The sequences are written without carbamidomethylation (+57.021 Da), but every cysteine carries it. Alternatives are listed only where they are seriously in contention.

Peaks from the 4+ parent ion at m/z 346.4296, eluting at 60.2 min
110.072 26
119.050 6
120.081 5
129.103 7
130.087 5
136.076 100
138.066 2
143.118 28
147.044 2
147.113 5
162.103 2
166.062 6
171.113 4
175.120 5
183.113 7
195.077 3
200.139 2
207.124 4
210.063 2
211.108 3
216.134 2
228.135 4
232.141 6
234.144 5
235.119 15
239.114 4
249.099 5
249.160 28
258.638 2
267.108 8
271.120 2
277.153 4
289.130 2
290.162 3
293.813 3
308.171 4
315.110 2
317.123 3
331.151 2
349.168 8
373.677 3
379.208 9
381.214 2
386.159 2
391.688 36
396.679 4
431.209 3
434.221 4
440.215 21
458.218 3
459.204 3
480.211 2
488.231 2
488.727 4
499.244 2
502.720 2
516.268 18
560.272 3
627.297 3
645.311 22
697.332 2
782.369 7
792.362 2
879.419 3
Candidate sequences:
#1 LYLNPHEHFGR, probability 99%
Modifications: none
Molecular formula: C64H91N19O16
Calculated monoisotopic mass: 1381.6891 Da
Intensity explained: 71%
Bond coverage: 8 of 10
Protein match: ATP synthase subunit e, mitochondrial (CELE_F44E5.1, Q9XU97)
Protein positions: 18-28
Neutral mass: 1381.689 Da
Assigned peaks:
H immonium 110.072
F immonium 120.081
Y immonium 136.076
y1 175.120
LN-28 internal 200.139
PH-28 internal 207.124
LN internal 228.135
y2 232.141
PH internal 235.119
HE-28 internal 239.114
HE-18 internal 249.099
a2 249.160
y4(2+) 258.638
HE internal 267.108
b2 277.153
y7(3+) 293.813
y3 379.208
y6(2+) 391.688
y7-18(2+) 431.209
b7(2+) 434.221
y7(2+) 440.215
y8-18(2+) 488.231
y8-17(2+) 488.727
y4-17 499.244
y4 516.268
y5-18 627.297
y5 645.311
y6 782.369
y7 879.419

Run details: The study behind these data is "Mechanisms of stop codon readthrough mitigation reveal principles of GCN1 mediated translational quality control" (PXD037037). Species listed for the study: Caenorhabditis elegans and Homo sapiens. Protein cleavage by trypsin. MS/MS on Q Exactive HF, fragmentation by HCD.